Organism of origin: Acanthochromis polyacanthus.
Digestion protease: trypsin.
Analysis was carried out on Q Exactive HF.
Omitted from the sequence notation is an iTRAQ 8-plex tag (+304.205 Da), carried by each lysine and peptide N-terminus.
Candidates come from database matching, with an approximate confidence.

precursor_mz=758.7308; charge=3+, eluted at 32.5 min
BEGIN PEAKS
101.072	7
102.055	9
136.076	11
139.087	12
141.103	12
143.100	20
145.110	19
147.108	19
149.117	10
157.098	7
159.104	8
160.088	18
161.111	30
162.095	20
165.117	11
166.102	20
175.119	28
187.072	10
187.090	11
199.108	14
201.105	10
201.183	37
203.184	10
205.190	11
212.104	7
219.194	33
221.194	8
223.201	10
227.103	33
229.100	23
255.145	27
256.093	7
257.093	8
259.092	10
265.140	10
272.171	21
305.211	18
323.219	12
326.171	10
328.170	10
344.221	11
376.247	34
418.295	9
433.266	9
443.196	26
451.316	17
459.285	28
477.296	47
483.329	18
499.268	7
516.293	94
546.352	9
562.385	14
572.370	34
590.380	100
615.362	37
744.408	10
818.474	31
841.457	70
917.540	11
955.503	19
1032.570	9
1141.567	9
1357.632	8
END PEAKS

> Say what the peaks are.
imm(E) 102.06
y1 175.12
int. GE 187.07
int. PE-CO 199.11
int. PM-CO 201.11
int. NP 212.10
int. PE 227.10
int. PM 229.10
y2-NH3 255.15
y2 272.17
tag ion 305.21
int. PEV 326.17
int. PMV 328.17
b1 376.25
int. PMVD 443.20
b2-H2O 459.29
b2 477.30
y4-NH3 499.27
y4 516.29
a3 562.39
b3-H2O 572.37
b3 590.38
y5 615.36
y6 744.41
b5 818.47
y7 841.46
b6 917.54
y8 955.50
b7 1032.57
y10 1141.57
y12 1357.63

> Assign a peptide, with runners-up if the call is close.
ATIPMVDTGENPEVPFPR
Estimated confidence: 99%
Could also be: none

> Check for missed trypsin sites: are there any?
No.

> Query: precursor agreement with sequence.
Error +1.6 ppm vs. calculated m/z 758.7296.

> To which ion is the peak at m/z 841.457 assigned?
The annotation at m/z 841.457 is y7, which stands for the last 7 residues (PEVPFPR), charge 1+.